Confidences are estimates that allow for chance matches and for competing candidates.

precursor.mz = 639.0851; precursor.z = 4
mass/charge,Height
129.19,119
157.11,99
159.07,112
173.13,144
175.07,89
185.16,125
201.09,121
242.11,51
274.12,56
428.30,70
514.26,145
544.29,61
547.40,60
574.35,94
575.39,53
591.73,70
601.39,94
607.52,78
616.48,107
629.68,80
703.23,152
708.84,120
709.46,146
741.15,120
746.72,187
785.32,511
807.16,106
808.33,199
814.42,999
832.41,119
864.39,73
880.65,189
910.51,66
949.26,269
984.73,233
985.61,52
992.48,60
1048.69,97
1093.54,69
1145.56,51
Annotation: 175.07 y1, 574.35 y5, 703.23 y6, 832.41 y7, 1145.56 y10, 629.68 y11++, 807.16 y14++, 880.65 y15++, 949.26 y16++, 984.73 y17++, 1048.69 y18++, 746.72 y20+++, 785.32 y21+++, 201.09 b2, 591.73 b11++, 157.11 y1-H2O, 173.13 a2, 814.42 y22+++ or y7-H2O
Match: ISDAAQAHFAK(ac)LLANQEEGTQIR
Confidence: medium

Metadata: The peptides result from digestion with trypsin. MS2 spectra: HCD, acquired on Orbitrap Fusion. Fragments were measured at unit resolution, so match them within 0.5 m/z.